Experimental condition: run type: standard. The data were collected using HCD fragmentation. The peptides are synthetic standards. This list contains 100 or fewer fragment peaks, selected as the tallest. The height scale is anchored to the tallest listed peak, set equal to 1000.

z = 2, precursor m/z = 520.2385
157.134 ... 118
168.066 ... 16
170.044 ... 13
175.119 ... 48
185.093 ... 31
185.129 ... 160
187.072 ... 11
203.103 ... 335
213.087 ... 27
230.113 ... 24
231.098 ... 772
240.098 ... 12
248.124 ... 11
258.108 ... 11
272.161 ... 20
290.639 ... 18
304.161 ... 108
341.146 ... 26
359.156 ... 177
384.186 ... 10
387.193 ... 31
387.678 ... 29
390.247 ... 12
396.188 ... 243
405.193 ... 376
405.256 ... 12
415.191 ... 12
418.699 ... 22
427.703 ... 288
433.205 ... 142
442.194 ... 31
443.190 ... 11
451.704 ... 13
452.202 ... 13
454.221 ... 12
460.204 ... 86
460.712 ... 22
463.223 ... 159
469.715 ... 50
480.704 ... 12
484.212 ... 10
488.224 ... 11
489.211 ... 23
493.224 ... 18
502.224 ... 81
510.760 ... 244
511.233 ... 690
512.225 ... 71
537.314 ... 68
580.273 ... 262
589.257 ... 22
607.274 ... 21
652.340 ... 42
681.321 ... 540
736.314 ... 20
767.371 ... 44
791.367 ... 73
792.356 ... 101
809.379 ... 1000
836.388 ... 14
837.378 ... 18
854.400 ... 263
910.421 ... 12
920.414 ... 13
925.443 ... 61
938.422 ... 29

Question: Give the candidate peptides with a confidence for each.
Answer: TEQTFEER
Confidence: 99%

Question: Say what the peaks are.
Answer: 809.379 y(6) | 231.098 b(2) | 511.233 p-18(2+) | 681.321 y(5) | 405.193 y(6)(2+) | 203.103 a(2) | 580.273 y(4) | 396.188 y(6)-18(2+) | 359.156 b(3) | 433.205 y(3) | 304.161 y(2) | 792.356 y(6)-17 | 460.204 b(4) | 791.367 y(6)-18 | 469.715 y(7)(2+) | 175.119 y(1) | 442.194 b(4)-18 | 938.422 y(7) | 213.087 b(2)-18 | 341.146 b(3)-18 | 230.113 int. QT | 460.712 y(7)-18(2+) | 589.257 b(5)-18 | 607.274 b(5) | 736.314 b(6) | 290.639 y(4)(2+) | 920.414 y(7)-18 | 415.191 y(3)-18 | 240.098 int. EQ-18 | 258.108 int. EQ

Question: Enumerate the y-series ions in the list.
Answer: y1, y2, y3, y4, y5, y6 and y7.